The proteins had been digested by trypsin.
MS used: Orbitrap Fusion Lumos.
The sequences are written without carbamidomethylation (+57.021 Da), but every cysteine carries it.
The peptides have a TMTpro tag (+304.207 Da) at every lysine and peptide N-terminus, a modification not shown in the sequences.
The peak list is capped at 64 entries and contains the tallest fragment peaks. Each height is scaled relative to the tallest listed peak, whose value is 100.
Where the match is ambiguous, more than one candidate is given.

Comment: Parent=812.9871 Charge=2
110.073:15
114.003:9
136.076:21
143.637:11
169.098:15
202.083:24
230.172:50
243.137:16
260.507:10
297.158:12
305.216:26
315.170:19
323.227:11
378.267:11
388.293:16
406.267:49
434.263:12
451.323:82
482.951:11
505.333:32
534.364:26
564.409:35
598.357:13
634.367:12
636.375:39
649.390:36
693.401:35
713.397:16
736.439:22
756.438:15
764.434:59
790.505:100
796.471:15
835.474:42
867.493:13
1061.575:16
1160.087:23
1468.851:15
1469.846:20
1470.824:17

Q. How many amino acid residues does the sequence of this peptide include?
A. Number of residues: 10.

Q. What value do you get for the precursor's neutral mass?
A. With 1.00728 as the proton mass, (m/z − 1.00728) × 2 = 1623.960 Da.

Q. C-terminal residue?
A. Lysine, written K.

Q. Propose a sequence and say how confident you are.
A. TVMGAAPELK (prob. 0.99)

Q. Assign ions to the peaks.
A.
* 451.323 = y1
* 564.409 = y2
* 790.505 = y4
* 406.267 = b1
* 505.333 = b2
* 636.375 = b3
* 693.401 = b4
* 764.434 = b5
* 835.474 = b6
* 1061.575 = b8
* 378.267 = a1
* 736.439 = a5
* 169.098 = internal AP
* 243.137 = internal EL
* 297.158 = internal GAAP
* 305.216 = cleaved tag